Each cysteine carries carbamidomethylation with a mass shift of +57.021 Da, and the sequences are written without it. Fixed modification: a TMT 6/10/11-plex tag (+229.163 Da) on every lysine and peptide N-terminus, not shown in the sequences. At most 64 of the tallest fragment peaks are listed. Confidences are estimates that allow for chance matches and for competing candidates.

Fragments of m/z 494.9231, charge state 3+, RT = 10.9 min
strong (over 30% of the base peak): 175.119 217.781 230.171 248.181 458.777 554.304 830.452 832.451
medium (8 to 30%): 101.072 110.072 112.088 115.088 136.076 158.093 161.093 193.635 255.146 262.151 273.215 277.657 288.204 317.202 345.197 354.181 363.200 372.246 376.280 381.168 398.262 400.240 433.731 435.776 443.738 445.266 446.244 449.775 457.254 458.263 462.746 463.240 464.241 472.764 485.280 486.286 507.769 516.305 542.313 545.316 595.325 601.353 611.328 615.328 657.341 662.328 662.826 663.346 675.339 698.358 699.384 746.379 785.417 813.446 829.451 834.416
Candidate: SPQDQSGPGGAPR
Confidence: 0.99
Modified residues: only the fixed ones; Molecular formula: C58[13C]4H100N19[15N]O22; Intensity explained: 33%; Source protein: CLPTM1 regulator of GABA type A receptor forward trafficking (Clptm1, A0ABK0M049); Protein's organism: Rattus norvegicus; Precursor neutral mass: 1481.747 Da; Peptide ends: one end was not made by the enzyme; Stretches of unproven order: P2-Q3, G9-P12
Peak labels: {"imm Q": 101.072, "imm R-NH3": 112.088, "y_1-NH3": 158.093, "y_1": 175.119, "intact tag": 230.171, "y_2-NH3": 255.146, "y_6²⁺": 277.657, "b_1": 317.202, "y_5": 457.254, "b_3": 542.313, "y_6": 554.304, "y_7": 611.328, "b_4": 657.341, "y_8": 698.358}

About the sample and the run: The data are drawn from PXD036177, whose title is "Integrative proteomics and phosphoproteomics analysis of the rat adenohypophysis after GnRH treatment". Sample source (organism): Rattus norvegicus. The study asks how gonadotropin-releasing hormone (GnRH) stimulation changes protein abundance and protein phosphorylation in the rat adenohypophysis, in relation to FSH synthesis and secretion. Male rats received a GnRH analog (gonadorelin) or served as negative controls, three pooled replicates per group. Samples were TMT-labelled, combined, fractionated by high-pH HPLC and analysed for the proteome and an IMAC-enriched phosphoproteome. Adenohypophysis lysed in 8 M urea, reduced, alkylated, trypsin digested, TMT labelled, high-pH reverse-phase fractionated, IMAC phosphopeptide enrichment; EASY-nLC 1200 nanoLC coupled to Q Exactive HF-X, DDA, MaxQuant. Sample details: material: adenohypophysis; multiplexed conditions: negative control and GnRH (gonadorelin) treated. Enzyme used for proteolysis: trypsin. Fragmentation | HCD.